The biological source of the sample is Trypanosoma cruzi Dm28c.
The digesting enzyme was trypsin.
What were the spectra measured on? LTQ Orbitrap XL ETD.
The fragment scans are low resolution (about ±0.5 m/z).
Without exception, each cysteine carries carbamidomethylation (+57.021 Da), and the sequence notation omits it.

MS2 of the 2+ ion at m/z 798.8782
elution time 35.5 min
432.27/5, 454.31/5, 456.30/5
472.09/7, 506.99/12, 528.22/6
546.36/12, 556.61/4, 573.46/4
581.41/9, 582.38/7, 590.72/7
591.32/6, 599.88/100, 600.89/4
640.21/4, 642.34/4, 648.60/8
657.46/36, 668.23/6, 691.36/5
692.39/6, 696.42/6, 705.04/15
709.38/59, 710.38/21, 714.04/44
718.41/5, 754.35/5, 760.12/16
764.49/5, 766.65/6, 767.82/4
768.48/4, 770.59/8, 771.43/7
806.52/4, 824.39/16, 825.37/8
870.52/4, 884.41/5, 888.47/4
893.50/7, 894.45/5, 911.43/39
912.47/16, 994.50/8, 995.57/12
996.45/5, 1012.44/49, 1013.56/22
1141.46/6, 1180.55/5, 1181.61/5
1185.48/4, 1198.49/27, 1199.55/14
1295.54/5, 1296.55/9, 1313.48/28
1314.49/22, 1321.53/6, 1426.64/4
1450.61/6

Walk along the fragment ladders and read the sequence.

For the precursor at m/z 798.8782 in charge state 2+, the neutral mass is 1595.742 Da.

y series, read from the C-terminus, starting from water plus a proton (19.018):
y? 432.27: +413.25 = a gap, not read here
y? 546.36: +114.09 = N
y? 709.38: +163.02 = Y
y? 824.39: +115.01 = D
y? 911.43: +87.04 = S
y? 1012.44: +101.01 = T
y? 1141.46: +129.02 = E
y? 1198.49: +57.03 = G
y? 1313.48: +114.99 = D
y? 1426.64: +113.16 = L/I
Remainder from the last y ion to MH+: 170.11 = tentatively A + V, or G + L/I, order unknown

We read the b series from the N-terminus, starting from a proton (1.007):
b? 456.30: +455.29 = a gap, not read here
b? 888.47: +432.17 = a gap, not read here
b? 1321.53: +433.06 = a gap, not read here
b? 1450.61: +129.08 = E
Mass difference, last b ion to MH+ minus H2O: 128.13 = K/Q

b 1321.53 plus y 432.27 differs from the neutral mass plus two protons by 156.04 = R

What the steps support is <170.11>LDGETSDYNRE(K/Q); they leave the rest open. Leu and Ile weigh the same, so both are written L.

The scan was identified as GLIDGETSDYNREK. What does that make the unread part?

Gap 170.11 -> GL (170.106)
Total: 1595.743 Da calculated, 1595.742 Da from the precursor.

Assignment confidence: 0.99
Assigned peaks:
  432.27 y3+
  546.36 y4+
  709.38 y5+
  824.39 y6+
  911.43 y7+
  1012.44 y8+
  506.99 y8++
  1141.46 y9+
  1198.49 y10+
  599.88 y10++
  1313.48 y11+
  657.46 y11++
  1426.64 y12+
  714.04 y12++
  770.59 y13++
  456.30 b5+
  888.47 b9+
  1321.53 b12+
  1450.61 b13+
  528.22 y4-H2O+
  691.36 y5-H2O+
  692.39 y5-NH3+
  893.50 y7-H2O+
  994.50 y8-H2O+
  1180.55 y10-H2O+
  1181.61 y10-NH3+
  1295.54 y11-H2O+
  1296.55 y11-NH3+
  705.04 y12-H2O++
  668.23 b7-H2O+
  870.52 b9-H2O+
  710.38 y5+ isotope
  825.37 y6+ isotope
  912.47 y7+ isotope
  1013.56 y8+ isotope
  1199.55 y10+ isotope
  1314.49 y11+ isotope